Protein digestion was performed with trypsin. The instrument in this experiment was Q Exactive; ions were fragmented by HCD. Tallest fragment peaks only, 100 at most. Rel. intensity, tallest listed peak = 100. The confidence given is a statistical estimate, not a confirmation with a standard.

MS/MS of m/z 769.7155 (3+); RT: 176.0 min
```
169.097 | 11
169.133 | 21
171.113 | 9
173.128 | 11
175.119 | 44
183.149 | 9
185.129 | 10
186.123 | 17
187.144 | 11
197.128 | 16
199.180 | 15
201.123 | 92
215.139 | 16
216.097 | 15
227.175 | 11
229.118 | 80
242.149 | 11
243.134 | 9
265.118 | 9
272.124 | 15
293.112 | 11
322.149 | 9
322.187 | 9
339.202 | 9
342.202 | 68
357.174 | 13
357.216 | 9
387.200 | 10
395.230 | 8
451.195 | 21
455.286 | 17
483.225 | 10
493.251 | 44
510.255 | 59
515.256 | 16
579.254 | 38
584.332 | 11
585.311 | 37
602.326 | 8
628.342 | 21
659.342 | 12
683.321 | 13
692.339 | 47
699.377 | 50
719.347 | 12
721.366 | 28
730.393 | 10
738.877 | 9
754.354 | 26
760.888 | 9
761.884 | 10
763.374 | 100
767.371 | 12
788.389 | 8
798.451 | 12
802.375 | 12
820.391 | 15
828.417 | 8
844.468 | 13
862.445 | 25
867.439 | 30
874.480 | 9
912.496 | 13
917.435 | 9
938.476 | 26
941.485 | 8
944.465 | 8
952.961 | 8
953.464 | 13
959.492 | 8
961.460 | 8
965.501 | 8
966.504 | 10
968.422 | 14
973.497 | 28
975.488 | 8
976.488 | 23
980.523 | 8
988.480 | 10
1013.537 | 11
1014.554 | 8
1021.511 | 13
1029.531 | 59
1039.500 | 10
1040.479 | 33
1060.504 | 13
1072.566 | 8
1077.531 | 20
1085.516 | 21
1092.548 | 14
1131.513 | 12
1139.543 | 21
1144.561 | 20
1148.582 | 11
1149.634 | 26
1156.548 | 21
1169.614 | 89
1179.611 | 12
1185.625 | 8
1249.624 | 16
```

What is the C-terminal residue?
Arginine (R)

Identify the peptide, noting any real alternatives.
DILLENC(cam)SLTATNVALQEM(ox)R (prob. 99%)

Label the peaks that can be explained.
y1 (175.119), a2 (201.123), b2 (229.118), y2 (322.149), b3 (342.202), int. LEN (357.174), y3-CH4SO (387.200), y3 (451.195), b4 (455.286), y4-CH4SO (515.256), y4 (579.254), b5 (584.332), y5-CH4SO (628.342), y5 (692.339), y6-CH4SO (699.377), y6 (763.374), y7-CH4SO (798.451), y7 (862.445), y8 (976.488), y9-CH4SO (1013.537), y9-NH3 (1060.504), y9 (1077.531), y10 (1148.582), y11-CH4SO (1185.625), y11 (1249.624)

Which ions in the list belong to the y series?
y1, y2, y3, y4, y5, y6, y7, y8, y9, y10 and y11.

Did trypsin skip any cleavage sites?
None present.

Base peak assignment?
The ion y6 gives the peak at m/z 763.374; it corresponds to the last 6 residues (ALQEMR), charge 1+.